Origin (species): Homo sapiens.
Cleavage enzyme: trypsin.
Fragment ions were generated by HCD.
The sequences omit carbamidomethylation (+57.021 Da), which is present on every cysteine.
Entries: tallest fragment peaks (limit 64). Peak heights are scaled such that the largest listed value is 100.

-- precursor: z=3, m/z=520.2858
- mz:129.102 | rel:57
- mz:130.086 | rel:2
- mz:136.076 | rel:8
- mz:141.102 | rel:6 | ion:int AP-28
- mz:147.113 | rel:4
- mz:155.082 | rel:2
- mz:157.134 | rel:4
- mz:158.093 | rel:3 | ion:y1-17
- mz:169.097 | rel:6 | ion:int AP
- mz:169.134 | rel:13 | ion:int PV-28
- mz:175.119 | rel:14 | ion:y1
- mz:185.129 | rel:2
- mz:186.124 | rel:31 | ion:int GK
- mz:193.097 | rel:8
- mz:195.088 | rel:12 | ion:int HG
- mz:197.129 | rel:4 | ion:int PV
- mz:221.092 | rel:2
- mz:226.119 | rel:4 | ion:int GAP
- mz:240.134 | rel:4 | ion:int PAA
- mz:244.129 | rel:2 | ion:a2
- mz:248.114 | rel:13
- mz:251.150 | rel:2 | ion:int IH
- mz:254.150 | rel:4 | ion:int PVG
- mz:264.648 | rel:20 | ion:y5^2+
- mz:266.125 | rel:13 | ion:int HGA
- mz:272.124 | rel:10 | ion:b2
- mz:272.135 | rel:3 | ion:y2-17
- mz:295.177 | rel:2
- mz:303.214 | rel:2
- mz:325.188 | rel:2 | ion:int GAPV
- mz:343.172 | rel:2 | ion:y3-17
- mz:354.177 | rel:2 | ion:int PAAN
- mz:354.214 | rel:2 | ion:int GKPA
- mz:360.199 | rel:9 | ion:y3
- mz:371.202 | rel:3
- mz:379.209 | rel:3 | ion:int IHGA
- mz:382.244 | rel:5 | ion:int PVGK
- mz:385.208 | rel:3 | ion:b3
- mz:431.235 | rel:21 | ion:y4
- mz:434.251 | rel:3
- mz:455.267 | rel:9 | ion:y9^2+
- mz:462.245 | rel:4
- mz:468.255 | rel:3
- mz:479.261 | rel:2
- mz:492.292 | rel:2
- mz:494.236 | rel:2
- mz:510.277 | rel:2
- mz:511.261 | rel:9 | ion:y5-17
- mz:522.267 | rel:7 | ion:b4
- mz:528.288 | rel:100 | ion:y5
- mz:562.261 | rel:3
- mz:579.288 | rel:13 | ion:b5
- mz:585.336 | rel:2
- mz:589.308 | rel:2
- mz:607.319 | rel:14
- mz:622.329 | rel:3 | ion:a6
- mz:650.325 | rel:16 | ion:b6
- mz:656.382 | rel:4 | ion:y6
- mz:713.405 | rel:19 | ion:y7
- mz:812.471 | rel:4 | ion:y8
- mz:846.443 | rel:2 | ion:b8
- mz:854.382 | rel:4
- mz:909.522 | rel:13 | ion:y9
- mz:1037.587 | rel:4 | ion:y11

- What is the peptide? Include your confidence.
  1. (+43.01)-DLIHGAPVGKPAANR - near certain, 99%

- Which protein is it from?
  Structural maintenance of chromosomes protein 1A (SMC1A, Q14683), residues 63 to 77.

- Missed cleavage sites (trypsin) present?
  It has none.

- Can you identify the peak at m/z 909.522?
  The signal at m/z 909.522 is annotated y9: the last 9 residues (PVGKPAANR), charge 1+.